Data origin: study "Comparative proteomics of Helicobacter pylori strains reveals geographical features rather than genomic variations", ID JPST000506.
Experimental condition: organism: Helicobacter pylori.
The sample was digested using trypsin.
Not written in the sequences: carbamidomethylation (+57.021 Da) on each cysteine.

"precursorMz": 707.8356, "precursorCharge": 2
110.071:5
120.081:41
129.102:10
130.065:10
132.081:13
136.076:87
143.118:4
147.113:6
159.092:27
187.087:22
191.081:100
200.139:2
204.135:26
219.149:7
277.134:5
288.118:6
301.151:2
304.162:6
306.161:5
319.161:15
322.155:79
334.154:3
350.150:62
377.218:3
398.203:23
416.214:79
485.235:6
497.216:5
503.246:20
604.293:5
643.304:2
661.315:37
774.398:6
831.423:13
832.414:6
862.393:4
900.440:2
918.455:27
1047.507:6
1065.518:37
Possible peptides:
  YWFSGIGTSPN[+0.9840]GK: 99%
Modified residues: deamidation on N11; Precursor error: +0.1 ppm; Matched intensity: 77%; Backbone bonds with an ion: 11 of 12
Labelled peaks: 120.081 (imm F) | 129.102 (y1-H2O) | 136.076 (imm Y) | 147.113 (y1) | 159.092 (imm W) | 204.135 (y2) | 301.151 (y3-H2O) | 306.161 (internal WF-CO) | 319.161 (y3) | 322.155 (a2) | 334.154 (internal WF) | 350.150 (b2) | 398.203 (y4-H2O) | 416.214 (y4) | 485.235 (y5-H2O) | 497.216 (b3) | 503.246 (y5) | 604.293 (y6) | 643.304 (y7-H2O) | 661.315 (y7) | 774.398 (y8) | 831.423 (y9) | 900.440 (y10-H2O) | 918.455 (y10) | 1047.507 (y11-H2O) | 1065.518 (y11)